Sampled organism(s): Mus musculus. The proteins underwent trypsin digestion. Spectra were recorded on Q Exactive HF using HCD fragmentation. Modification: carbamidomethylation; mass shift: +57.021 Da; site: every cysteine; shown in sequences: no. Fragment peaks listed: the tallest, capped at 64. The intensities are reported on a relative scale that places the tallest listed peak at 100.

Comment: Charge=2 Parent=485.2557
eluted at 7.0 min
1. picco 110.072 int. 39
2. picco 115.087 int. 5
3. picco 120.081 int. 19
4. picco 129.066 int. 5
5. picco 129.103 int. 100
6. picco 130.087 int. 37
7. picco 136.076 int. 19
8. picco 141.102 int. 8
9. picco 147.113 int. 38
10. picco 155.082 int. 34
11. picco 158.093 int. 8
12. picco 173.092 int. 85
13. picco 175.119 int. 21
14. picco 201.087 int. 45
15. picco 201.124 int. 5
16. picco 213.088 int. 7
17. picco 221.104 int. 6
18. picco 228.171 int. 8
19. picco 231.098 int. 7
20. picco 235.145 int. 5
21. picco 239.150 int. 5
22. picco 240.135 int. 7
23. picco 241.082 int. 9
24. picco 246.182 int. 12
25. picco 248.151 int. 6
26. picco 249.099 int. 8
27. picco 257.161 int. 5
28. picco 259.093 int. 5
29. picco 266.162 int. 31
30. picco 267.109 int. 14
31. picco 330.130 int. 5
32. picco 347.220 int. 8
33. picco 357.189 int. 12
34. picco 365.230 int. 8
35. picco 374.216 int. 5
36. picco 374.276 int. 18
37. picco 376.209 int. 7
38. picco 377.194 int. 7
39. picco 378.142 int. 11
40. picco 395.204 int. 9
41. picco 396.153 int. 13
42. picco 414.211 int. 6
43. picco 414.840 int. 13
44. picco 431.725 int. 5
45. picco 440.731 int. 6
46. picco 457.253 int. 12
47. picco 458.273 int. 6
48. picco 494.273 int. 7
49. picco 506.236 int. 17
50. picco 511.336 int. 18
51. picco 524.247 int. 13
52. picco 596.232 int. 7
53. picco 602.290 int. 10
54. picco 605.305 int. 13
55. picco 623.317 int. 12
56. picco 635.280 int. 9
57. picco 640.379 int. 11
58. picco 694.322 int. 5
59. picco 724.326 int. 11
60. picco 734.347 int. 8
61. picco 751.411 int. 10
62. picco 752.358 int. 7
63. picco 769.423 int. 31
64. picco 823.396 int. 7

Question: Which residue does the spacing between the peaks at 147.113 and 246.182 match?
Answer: Measured gap 99.069 versus residue mass 99.068: a match to valine (V).

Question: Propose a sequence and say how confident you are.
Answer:
  HEEEAKVK (98%)

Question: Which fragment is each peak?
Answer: 110.072 = H immonium, 129.103 = y1-18, 130.087 = y1-17, 147.113 = y1, 228.171 = y2-18, 246.182 = y2, 249.099 = b2-18, 267.109 = b2, 330.130 = int EEA, 374.276 = y3, 378.142 = b3-18, 396.153 = b3, 596.232 = b5, 724.326 = b6, 823.396 = b7

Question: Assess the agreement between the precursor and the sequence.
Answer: We calculate m/z 485.2536, so the error is +4.3 ppm.

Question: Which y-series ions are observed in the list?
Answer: y1, y2 and y3.